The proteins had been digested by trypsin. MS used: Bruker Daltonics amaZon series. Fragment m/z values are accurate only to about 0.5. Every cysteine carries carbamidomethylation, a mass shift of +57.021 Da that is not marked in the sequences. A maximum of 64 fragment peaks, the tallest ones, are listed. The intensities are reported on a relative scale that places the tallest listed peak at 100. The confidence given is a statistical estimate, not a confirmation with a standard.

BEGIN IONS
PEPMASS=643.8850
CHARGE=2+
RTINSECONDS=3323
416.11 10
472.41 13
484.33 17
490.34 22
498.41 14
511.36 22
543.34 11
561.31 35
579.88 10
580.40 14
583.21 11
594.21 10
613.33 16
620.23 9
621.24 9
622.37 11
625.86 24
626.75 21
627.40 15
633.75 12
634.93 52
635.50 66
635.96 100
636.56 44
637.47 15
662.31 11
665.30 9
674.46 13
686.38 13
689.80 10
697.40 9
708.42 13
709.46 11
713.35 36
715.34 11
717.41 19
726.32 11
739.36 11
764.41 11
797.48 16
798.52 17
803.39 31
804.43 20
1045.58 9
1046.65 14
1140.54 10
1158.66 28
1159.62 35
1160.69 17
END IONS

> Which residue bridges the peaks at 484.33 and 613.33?
That is a gap of 129.00, so it matches glutamate (E) (residue mass 129.04).

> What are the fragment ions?
490.34 (y5), 561.31 (y6 +A), 674.46 (y7 +L), 803.39 (y8 +E), 1045.58 (y10 +IE), 1158.66 (y11 +L), 579.88 (y11^2), 484.33 (b4), 613.33 (b5 +E), 726.32 (b6 +L), 797.48 (b7 +A), 543.34 (y6-H2O), 708.42 (b6-H2O), 634.93 (p-H2O^2), 804.43 (y8 iso1)

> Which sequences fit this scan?
KLIEELAGTGQK
Posterior probability: 99%

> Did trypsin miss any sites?
It contains 1, located after K1.